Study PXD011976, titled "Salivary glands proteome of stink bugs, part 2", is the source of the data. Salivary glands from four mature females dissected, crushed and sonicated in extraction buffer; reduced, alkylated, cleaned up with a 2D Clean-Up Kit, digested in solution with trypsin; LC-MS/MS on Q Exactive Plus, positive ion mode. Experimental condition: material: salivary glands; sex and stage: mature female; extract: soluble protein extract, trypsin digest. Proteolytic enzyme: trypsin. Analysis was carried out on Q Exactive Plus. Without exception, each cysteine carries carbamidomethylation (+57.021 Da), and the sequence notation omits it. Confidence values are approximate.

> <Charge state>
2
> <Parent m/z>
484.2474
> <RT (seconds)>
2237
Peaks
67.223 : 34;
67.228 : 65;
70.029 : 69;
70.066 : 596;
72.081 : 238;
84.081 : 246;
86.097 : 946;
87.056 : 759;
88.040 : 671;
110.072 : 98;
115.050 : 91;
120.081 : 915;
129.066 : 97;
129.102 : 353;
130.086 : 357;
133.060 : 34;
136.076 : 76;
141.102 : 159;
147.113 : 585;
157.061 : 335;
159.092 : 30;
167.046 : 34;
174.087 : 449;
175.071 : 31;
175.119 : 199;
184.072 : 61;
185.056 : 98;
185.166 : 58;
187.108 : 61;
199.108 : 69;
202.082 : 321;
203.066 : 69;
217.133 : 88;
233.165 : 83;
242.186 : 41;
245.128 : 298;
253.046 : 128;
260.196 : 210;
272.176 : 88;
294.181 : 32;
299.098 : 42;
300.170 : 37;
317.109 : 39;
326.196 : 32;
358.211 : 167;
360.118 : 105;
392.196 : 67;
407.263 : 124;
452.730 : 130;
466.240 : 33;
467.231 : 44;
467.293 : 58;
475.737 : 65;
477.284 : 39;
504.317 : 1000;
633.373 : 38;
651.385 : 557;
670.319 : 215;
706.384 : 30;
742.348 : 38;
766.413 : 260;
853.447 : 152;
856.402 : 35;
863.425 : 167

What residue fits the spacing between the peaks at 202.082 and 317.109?
Here the gap is 115.027, a match for aspartate (D) with its residue mass of 115.027.

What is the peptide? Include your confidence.
NSDFPFIK
Estimated probability: 99%

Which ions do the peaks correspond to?
  504.317 y_4+
  86.097 imm. L/I
  120.081 imm. F
  87.056 a_1+
  88.040 imm. D
  70.066 imm. P
  147.113 y_1+
  651.385 y_5+
  174.087 a_2+
  130.086 y_1-NH3+
  129.102 y_1-H2O+
  202.082 b_2+
  245.128 int FP
  766.413 y_6+
  84.081 imm. K-NH3
  260.196 y_2+
  358.211 int PFI
  853.447 y_7+
  407.263 y_3+
  185.056 b_2-NH3+
  217.133 int FP-CO
  203.066 int SD
  392.196 int FPF
  475.737 precursor-NH3++
  184.072 b_2-H2O+
  299.098 b_3-H2O+
  242.186 y_2-H2O+
  317.109 b_3+
  326.196 y_5++
  175.071 int SD-CO

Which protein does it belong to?
Vesicle-fusing ATPase (NEZAVI_LOCUS5913, A0A9P0MH30), residues 558 to 565.

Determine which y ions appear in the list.
y1, y2, y3, y4, y5, y6 and y7.

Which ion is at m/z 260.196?
At m/z 260.196 the ion is y_2+, which denotes the last 2 residues (IK), charge 1+.